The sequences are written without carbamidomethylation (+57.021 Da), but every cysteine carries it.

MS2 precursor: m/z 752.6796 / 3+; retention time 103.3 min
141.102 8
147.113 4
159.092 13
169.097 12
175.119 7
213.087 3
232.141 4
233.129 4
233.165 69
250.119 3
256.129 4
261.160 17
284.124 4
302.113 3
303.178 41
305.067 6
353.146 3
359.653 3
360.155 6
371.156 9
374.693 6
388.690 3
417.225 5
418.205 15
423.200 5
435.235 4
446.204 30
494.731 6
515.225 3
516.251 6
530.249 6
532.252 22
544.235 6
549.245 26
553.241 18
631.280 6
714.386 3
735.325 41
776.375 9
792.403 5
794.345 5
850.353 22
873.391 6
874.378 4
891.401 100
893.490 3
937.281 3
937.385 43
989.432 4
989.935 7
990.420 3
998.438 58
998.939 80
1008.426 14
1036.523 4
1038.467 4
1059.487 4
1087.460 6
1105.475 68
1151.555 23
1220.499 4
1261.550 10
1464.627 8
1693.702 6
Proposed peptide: LFPYRDPFDPASDWMDAGR
ID confidence: 0.99
Other candidates: none close
PTMs: none | Formula: C103H142N26O30S | Theoretical neutral mass: 2255.0106 Da | Mass error: +2.8 ppm | Cleavages seen: 13 of 18 | Organism: Mus musculus | Observed mass: 2255.017 Da | Residues the ladder does not order: L1-F2, P3-D6, P7-F8
Peak labels:
141.102 8 int. PA-CO
147.113 4 n/a
159.092 13 W immonium
169.097 12 int. PA
175.119 7 y(1)
213.087 3 int. DP
232.141 4 y(2)
233.129 4 n/a
233.165 69 a(2)
250.119 3 n/a
256.129 4 int. PAS
261.160 17 b(2)
284.124 4 int. DPA
302.113 3 int. DW
303.178 41 y(3)
305.067 6 n/a
353.146 3 n/a
359.653 3 y(6)-NH3²⁺
360.155 6 int. DPF
371.156 9 int. DPAS
374.693 6 n/a
388.690 3 n/a
417.225 5 int. PYR
418.205 15 y(4)
423.200 5 n/a
435.235 4 n/a
446.204 30 n/a
494.731 6 n/a
515.225 3 n/a
516.251 6 n/a
530.249 6 n/a
532.252 22 int. PYRD
544.235 6 y(10)-H2O²⁺
549.245 26 y(5)
553.241 18 y(10)²⁺
631.280 6 n/a
714.386 3 n/a
735.325 41 y(6)
776.375 9 int. PYRDPF
792.403 5 b(6)
794.345 5 n/a
850.353 22 y(7)
873.391 6 n/a
874.378 4 n/a
891.401 100 n/a
893.490 3 n/a
937.281 3 n/a
937.385 43 y(8)
989.432 4 y(17)-H2O²⁺
989.935 7 y(17)-H2O²⁺+i
990.420 3 y(9)-H2O
998.438 58 y(17)²⁺
998.939 80 y(17)²⁺+i
1008.426 14 y(9)
1036.523 4 b(8)
1038.467 4 n/a
1059.487 4 n/a
1087.460 6 y(10)-H2O
1105.475 68 y(10)
1151.555 23 b(9)
1220.499 4 y(11)
1261.550 10 n/a
1464.627 8 y(13)
1693.702 6 n/a

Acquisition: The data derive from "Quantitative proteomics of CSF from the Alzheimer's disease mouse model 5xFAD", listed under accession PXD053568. The biological source of the sample is Mus musculus. Experimental condition: material: cerebrospinal fluid. Digestion enzyme: trypsin. Measured on Q Exactive HF (HCD).